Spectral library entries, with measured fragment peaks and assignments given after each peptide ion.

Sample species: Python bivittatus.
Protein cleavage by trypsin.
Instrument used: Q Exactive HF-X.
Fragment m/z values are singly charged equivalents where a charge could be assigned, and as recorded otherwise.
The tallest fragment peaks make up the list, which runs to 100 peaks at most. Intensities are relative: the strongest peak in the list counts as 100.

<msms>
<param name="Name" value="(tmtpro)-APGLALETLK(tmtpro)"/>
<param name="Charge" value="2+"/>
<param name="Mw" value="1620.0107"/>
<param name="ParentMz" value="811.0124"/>
<m_z>110.072 112.087 120.081 136.076 155.082 173.150 175.119 179.170 183.149 185.092 211.144 213.087 230.170 232.177 233.180 235.119 248.194 258.108 263.139 268.166 304.231 305.214 311.207 321.213 323.225 339.203 348.257 375.248 376.252 388.288 390.305 418.299 424.292 451.320 452.287 465.257 508.343 510.283 517.367 522.357 530.328 534.357 538.353 548.373 564.405 581.330 589.665 598.355 615.415 623.397 635.442 638.348 643.411 664.367 665.453 682.377 703.407 714.448 719.427 732.495 753.375 776.486 777.448 790.463 794.496 816.516 824.412 827.532 869.427 877.496 887.555 907.579 956.574 970.565 978.617 1000.633 1016.614 1057.625 1084.636 1086.642 1090.659 1134.660 1152.700 1157.542 1168.666 1170.709 1221.613 1227.765 1245.774 1271.719 1316.814 1391.852 1404.655 1447.882 1460.882 1464.664 1465.900 1513.694 1603.008 1621.020</m_z>
<intensity>25 9 28 7 3 3 6 3 3 4 2 2 29 6 14 4 3 2 3 5 3 32 2 3 28 9 30 2 100 10 3 7 3 52 6 3 3 2 5 8 7 5 6 3 13 6 3 2 6 4 2 2 13 5 20 4 2 15 4 10 6 3 3 5 13 3 5 10 3 3 3 12 10 5 10 3 4 5 4 7 5 2 4 4 2 4 2 3 46 3 4 3 5 4 21 6 46 3 3 77</intensity>
<ion>"" "" "" "" "" "" "" "" "" "" "" "" "" "" "" "" "" "" "" "PGL internal" "" "cleaved tag" "" "" "" "PGLA internal" "a1" "" "b1" "" "" "" "" "y1" "PGLAL internal" "" "" "" "" "" "b3" "" "" "" "y2" "PGLALE internal" "" "" "a4" "y9++" "" "" "b4" "" "y3" "" "" "b5" "" "" "" "y4-H2O" "" "" "y4" "" "" "b6" "" "" "" "y5" "b7" "" "y6" "" "" "b8" "" "" "" "" "b9-H2O" "" "" "b9" "" "y9-H2O" "y9" "" "" "" "" "" "" "" "" "" "" "prec"</ion>
</msms>
P(correct): 0.99

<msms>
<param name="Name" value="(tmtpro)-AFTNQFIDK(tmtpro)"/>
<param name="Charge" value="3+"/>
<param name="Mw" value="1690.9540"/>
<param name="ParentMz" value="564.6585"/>
<m_z>110.072 115.050 120.081 136.076 172.071 179.170 198.087 201.123 209.056 216.098 226.082 229.118 230.129 230.170 231.113 233.165 233.180 243.109 248.139 276.134 305.214 309.119 311.103 323.225 327.129 327.145 344.156 345.156 348.256 363.166 369.217 376.251 388.288 392.246 416.218 416.720 429.177 433.738 451.320 452.286 456.188 469.278 474.199 476.248 485.263 491.314 495.325 523.320 548.337 566.347 576.331 578.361 580.341 596.372 606.357 624.367 641.393 661.420 675.377 679.431 689.414 692.404 694.384 710.415 720.399 738.410 755.436 826.499 827.502 838.474 839.476 849.441 866.469 867.472 934.479 952.491 968.517 969.516 986.545 996.509 1013.536</m_z>
<intensity>2 2 86 1 1 1 6 1 2 8 6 1 1 8 3 7 4 6 2 2 11 1 1 2 11 2 1 2 5 1 2 48 6 1 2 3 3 5 45 2 1 1 1 1 1 2 6 76 3 100 3 7 6 5 41 48 2 2 2 49 1 1 5 4 18 45 14 6 7 4 5 10 20 30 2 2 1 3 2 3 11</intensity>
<ion>"" "" "imm. F" "" "" "" "TN-H2O internal" "ID-CO internal" "" "TN internal" "" "ID internal" "" "" "" "" "" "NQ internal" "QF-CO internal" "QF internal" "cleaved tag" "" "" "" "" "" "TNQ internal" "FTN-H2O internal" "a1" "FTN internal" "" "b1" "" "" "" "" "" "" "y1" "" "" "" "" "" "" "" "a2" "b2" "y2-H2O" "y2" "" "" "" "a3" "b3-H2O" "b3" "" "y3-H2O" "" "y3" "" "" "" "a4" "b4-H2O" "b4" "" "y4" "" "a5" "" "b5-NH3" "b5" "" "" "" "" "" "" "b6-NH3" "b6"</ion>
</msms>
P(correct): 0.99

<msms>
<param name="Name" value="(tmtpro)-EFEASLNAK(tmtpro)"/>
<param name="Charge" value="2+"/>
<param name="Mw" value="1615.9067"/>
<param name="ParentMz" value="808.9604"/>
<m_z>138.055 168.066 173.149 175.119 178.166 179.169 204.087 230.170 232.177 233.180 248.194 277.118 288.203 305.214 323.225 348.155 376.288 388.288 404.283 406.262 434.257 451.320 481.281 517.367 522.357 553.331 565.364 581.326 602.346 619.372 636.400 649.366 676.378 679.393 681.397 682.372 710.368 737.411 747.417 749.484 752.437 753.407 781.405 799.954 836.516 840.441 850.427 868.437 907.553 953.525 963.510 981.522 1018.584 1027.542 1036.595 1067.570 1095.564 1148.670 1156.583 1166.599 1183.664 1224.607 1232.631 1304.673 1312.706 1370.725 1384.742 1387.751 1391.657 1391.803 1395.819 1426.758 1438.755 1443.772 1455.776 1460.792 1552.788 1552.947 1599.892 1616.913</m_z>
<intensity>2 1 2 2 1 2 1 22 4 10 2 1 5 15 1 1 2 6 5 7 31 26 1 2 20 4 2 12 1 2 24 1 1 2 1 6 29 2 1 11 1 3 21 2 17 4 8 24 13 4 9 13 1 2 6 2 20 1 2 13 10 1 3 1 4 1 3 7 2 3 2 2 8 18 42 85 3 5 8 100</intensity>
<ion>"" "" "" "" "" "" "" "" "" "" "" "FE internal" "" "cleaved tag" "" "FEA internal" "" "" "" "a1" "b1" "y1" "" "" "y2" "a2" "" "b2" "" "y3-NH3" "y3" "" "" "" "" "a3" "b3" "" "" "y4" "" "a4" "b4" "prec-H2O++" "y5" "a5" "b5-H2O" "b5" "y6" "a6" "b6-H2O" "b6" "y7-H2O" "" "y7" "a7" "b7" "" "" "b8" "y8" "" "" "" "" "" "" "" "" "" "" "" "" "" "" "" "" "" "" "prec"</ion>
</msms>
P(correct): 0.99

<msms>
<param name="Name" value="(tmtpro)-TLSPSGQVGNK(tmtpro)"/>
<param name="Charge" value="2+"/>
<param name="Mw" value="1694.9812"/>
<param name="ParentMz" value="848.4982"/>
<m_z>110.072 173.149 175.119 179.170 185.092 230.170 232.177 233.180 248.194 305.214 316.161 323.224 362.236 362.272 370.172 378.267 387.201 388.252 388.288 405.259 406.262 415.198 451.320 469.240 475.319 491.351 501.335 516.245 519.346 545.812 548.337 548.374 556.273 565.363 576.367 578.383 588.368 599.282 606.378 621.383 622.384 640.304 721.453 762.469 786.409 790.463 804.398 832.486 839.493 858.442 861.454 864.509 906.532 913.467 918.483 929.483 930.480 932.490 934.496 935.499 947.548 957.532 975.543 993.565 1016.511 1022.531 1040.526 1046.617 1056.596 1072.610 1073.595 1074.610 1084.538 1090.617 1131.631 1148.659 1159.637 1160.627 1177.649 1217.686 1230.640 1245.671 1263.686 1273.709 1290.734 1310.701 1391.783 1463.815 1466.826 1490.824 1504.828 1508.840 1516.845 1517.832 1522.848 1534.849 1539.866 1632.958 1650.967 1678.964</m_z>
<intensity>1 2 3 3 2 19 5 11 1 20 2 2 5 1 3 5 2 3 9 1 38 1 25 3 2 5 6 2 30 3 2 9 1 11 2 9 8 2 57 1 44 1 21 2 2 8 3 3 9 2 1 4 12 2 1 3 4 2 1 3 4 1 27 7 3 4 2 4 2 2 5 19 1 56 5 1 1 2 24 2 1 14 6 1 13 2 6 5 8 1 3 2 2 14 16 72 100 1 5 15</intensity>
<ion>"" "" "" "" "SP internal" "" "" "" "" "cleaved tag" "" "" "" "" "PSGQ internal" "a1" "" "" "" "" "b1" "" "y1" "PSGQV internal" "" "a2" "b2-H2O" "" "b2" "y8++" "y2-NH3" "" "" "y2" "" "a3" "b3-H2O" "" "b3" "" "y3" "" "y4" "a5" "" "b5" "" "y5-NH3" "prec-H2O++" "" "" "" "y6" "" "" "" "" "" "" "" "a7" "b7-H2O" "b7" "y7" "" "" "" "a8" "b8-H2O" "y8-H2O" "y8-NH3" "b8" "" "y8" "b9" "" "y9-H2O" "y9-NH3" "y9" "a10" "" "b10" "" "y10-NH3" "y10" "" "" "" "" "" "" "" "" "" "" "" "" "" "" ""</ion>
</msms>
P(correct): 0.99